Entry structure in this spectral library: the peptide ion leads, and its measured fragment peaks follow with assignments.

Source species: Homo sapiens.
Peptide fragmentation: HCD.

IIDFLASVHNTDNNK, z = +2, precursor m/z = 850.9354
120.081 0.071 "imm. F"
129.103 0.107 "y1-H2O"
147.113 0.034 "y1"
175.119 0.071
199.181 0.389 "a2"
227.175 0.194 "b2"
261.158 0.127 "y2"
263.103 0.119 "internal DF"
342.202 0.445 "b3"
375.198 0.083 "y3"
376.186 0.276 "internal IDF"
447.226 0.152 "internal DFLA"
461.278 0.199 "a4"
489.269 0.226 "b4"
560.308 0.091
591.269 0.089 "y5"
635.844 0.083
642.851 0.097
680.338 0.120 "y12²⁺"
705.314 0.223 "y6"
712.887 1.000
737.849 0.126 "y13²⁺"
794.386 0.038 "y14²⁺"
825.347 0.090 "y7-NH3"
842.371 0.444 "y7"
842.918 0.038
921.959 0.077
941.451 0.156 "y8"
942.439 0.036
1011.449 0.097 "y9-NH3"
1028.472 0.362 "y9"
1081.507 0.037 "y10-H2O"
1082.474 0.119 "y10-NH3"
1099.510 0.588 "y10"
1212.604 0.185 "y11"
1359.659 0.103 "y12"
1457.674 0.070 "y13-NH3"
1474.676 0.224 "y13"
1475.703 0.176
1555.771 0.037
Certainty: high, 99%

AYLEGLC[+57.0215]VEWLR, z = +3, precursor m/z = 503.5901
102.055 0.169 "imm. E"
110.071 0.088
116.017 0.126
120.081 0.258
129.102 0.121
130.065 0.116
133.043 0.595 "imm. C(cam)"
136.076 1.000 "imm. Y"
141.102 0.075
143.118 0.080
147.113 0.081
158.092 0.113 "y1-NH3"
159.091 0.270 "imm. W"
175.119 0.710 "y1"
185.128 0.074
201.123 0.147
207.113 0.741 "a2"
215.139 0.181 "internal LE-CO"
229.115 0.103
232.111 0.208 "internal C[+57.0215]V-CO"
235.107 0.339 "b2"
243.133 0.206 "internal LE"
249.159 0.106
260.106 0.076 "internal C[+57.0215]V"
271.176 0.177 "y2-NH3"
272.176 0.160
275.175 0.095
288.202 0.243 "y2"
300.154 0.326 "internal LEG"
303.171 0.091
348.192 0.081 "b3"
457.256 0.101 "y3-NH3"
474.282 0.699 "y3"
506.262 0.070 "a5"
534.256 0.090 "b5"
585.314 0.173 "y4-H2O"
603.325 0.895 "y4"
702.392 0.539 "y5"
862.422 0.273 "y6"
1032.528 0.145 "y8"
Certainty: high, 99%